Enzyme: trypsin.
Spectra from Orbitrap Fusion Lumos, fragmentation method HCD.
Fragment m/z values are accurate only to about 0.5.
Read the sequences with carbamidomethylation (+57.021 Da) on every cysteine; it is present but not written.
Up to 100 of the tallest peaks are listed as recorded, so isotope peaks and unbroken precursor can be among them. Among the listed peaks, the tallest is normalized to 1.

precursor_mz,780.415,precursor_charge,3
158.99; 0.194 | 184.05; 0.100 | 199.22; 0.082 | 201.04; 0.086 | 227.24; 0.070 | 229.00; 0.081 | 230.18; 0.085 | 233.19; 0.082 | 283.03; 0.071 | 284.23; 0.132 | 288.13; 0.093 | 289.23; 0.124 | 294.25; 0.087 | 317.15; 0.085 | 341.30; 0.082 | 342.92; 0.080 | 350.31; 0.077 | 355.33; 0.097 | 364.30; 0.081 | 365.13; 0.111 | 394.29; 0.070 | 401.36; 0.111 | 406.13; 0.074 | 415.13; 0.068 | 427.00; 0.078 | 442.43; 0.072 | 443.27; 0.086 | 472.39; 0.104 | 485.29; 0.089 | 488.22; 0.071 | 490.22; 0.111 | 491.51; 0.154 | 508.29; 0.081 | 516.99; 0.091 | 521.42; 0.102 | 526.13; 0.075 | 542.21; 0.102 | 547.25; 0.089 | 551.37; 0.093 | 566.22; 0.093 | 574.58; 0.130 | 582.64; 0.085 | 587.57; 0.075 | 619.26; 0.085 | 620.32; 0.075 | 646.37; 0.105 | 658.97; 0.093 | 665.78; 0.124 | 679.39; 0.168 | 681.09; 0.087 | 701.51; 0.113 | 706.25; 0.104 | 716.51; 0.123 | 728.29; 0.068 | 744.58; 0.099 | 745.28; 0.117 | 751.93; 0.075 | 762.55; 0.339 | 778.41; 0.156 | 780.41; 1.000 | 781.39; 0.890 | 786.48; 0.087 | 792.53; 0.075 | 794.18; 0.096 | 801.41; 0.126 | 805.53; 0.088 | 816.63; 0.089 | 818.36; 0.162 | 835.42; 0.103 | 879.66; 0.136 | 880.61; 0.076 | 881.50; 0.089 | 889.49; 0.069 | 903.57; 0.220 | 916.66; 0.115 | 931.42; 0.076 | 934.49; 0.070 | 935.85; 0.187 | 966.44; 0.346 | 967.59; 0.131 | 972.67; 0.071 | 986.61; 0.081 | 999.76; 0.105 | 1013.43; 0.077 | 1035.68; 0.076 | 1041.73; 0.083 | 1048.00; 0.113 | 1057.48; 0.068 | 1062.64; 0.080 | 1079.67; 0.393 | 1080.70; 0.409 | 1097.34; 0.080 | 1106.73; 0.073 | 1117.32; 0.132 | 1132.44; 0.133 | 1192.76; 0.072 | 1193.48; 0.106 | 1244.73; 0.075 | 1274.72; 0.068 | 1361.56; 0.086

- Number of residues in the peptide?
  Length: 21 residues.

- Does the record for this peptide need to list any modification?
  No modification to report.

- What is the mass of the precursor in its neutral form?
  The calculation (m/z − 1.00728) × 3 returns 2338.223 Da.

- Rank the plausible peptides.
  TQMGNTTTVNVIISTVDYLLR
Certainty: 0.99
Runners-up: none

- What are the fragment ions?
  1079.67 y9, 966.44 y8, 679.39 y5, 818.36 b8-NH3, 778.41 y6, 879.66 b17-H2O²⁺ or y7, 967.59 y8+i, 574.58 b11²⁺, 401.36 y3, 646.37 y11²⁺, 835.42 b8, 288.13 y2, 230.18 b2, 1192.76 y10, 934.49 b9

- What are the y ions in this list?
  y2, y3, y5, y6, y8, y9, y10 and y11.

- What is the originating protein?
  Ryanodine receptor 3 (RYR3, Q15413), residues 3756 to 3776.

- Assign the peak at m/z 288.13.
  m/z 288.13 = y2; the last 2 residues (LR), charge 1+.